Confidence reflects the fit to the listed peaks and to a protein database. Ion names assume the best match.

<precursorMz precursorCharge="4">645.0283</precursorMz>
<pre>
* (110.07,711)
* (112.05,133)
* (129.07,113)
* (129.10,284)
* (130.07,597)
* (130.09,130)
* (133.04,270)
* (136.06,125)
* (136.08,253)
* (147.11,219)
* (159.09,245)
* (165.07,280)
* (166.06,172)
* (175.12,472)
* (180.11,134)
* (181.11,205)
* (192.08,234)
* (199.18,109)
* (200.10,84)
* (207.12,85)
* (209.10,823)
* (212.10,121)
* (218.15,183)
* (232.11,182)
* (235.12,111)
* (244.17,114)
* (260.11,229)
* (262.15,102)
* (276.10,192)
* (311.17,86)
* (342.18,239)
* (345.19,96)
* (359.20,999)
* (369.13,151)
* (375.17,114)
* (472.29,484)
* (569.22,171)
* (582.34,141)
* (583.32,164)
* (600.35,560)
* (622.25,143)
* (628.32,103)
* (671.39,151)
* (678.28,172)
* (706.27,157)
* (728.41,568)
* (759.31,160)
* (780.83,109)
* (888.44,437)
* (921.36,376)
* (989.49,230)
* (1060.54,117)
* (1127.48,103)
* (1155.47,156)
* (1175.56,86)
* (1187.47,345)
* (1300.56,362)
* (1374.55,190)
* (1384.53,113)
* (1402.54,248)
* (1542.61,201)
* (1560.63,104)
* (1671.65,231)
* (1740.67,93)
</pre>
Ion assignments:
359.20 y3
209.10 b2
110.07 imm(H)
728.41 y7
600.35 y5
472.29 y4
175.12 y1
888.44 y8
921.36 b9
133.04 imm(C(cam))
1402.54 b13
159.09 imm(W)
342.18 y3-NH3
1671.65 b15-H2O
989.49 y9
181.11 a2
276.10 b5-H2O++
1374.55 a13
678.28 a6
569.22 b5
583.32 y5-NH3
706.27 b6
1155.47 b11
369.13 b3
671.39 y6
582.34 y5-H2O
180.11 y3++
129.07 int(GA)
1384.53 b13-H2O
235.12 int(PH)
1127.48 a11
262.15 y2
1175.56 y10
207.12 int(PH-CO)
200.10 int(AQ)
Proposed sequence: AHC[Carbamidomethyl]AEHSGAPHSC[Carbamidomethyl]WTC[Carbamidomethyl]GAQLPSR (prob. 0.99)
Theoretical neutral mass: 2576.0856 Da
Share of listed intensity explained: 64%
Bonds covered: 16 of 22
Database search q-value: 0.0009
Precursor neutral mass: 2576.084 Da

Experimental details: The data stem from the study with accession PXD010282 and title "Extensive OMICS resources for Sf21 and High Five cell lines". The study's record names Spodoptera frugiperda and Trichoplusia ni. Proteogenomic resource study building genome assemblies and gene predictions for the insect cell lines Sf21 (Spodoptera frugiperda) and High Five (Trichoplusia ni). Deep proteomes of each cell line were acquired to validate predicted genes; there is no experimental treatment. Experimental condition: strain: Sf21; material: cells; extract: tryptic peptides, high pH reversed-phase prefractionated; method: MaxQuant Andromeda peak list, HCD FTMS. The protease used was trypsin. Fragment m/z values are singly charged equivalents where a charge could be assigned, and as recorded otherwise.